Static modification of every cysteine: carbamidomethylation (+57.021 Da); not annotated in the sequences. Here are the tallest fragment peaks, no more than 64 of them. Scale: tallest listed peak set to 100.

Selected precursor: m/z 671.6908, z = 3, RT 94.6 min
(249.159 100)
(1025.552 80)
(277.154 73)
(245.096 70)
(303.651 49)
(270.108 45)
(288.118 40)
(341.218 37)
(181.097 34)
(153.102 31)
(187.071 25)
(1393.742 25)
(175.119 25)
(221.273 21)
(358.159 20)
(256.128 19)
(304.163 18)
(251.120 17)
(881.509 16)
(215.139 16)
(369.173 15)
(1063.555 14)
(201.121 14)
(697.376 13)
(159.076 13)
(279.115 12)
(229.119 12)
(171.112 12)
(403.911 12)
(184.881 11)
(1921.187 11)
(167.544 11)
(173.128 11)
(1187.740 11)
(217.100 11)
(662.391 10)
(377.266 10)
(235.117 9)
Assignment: LYVPM[+15.9949]PTGIPHENIFIR - 0.90
Monoisotopic mass: 2012.0554 Da
Mass error: -2.4 ppm
Matched intensity: 36%
Backbone bonds with an ion: 5 of 16
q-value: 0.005
Protein match: Protein ABHD13 (ABHD13, Q7L211)
Position in protein: 76-92
Protein's organism: Homo sapiens
Stretches of unproven order: L1-Y2, V3-M5, P6-I9, P10-E12, N13-I16
Peak assignments: [(175.119, "y1"), (249.159, "a2"), (256.128, "int. PTG"), (277.154, "b2"), (662.391, "y5"), (697.376, "y12^2"), (1025.552, "y8"), (1393.742, "y12")]

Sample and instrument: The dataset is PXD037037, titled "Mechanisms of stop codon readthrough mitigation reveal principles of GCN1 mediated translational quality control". The study covers Caenorhabditis elegans and Homo sapiens. The study examines how metazoan cells clear proteins made by stop codon readthrough into the 3′UTR, involving the BAG6 chaperone complex and the ribosome collision sensor GCN1. Proteomics covers affinity pull-downs (GFP-Trap interactome and mRNA pull-down of a YFP reporter) from C. elegans and samples from human HEK293 cells. Proteolysis: trypsin. The instrument in this experiment was Q Exactive HF; ions were fragmented by HCD.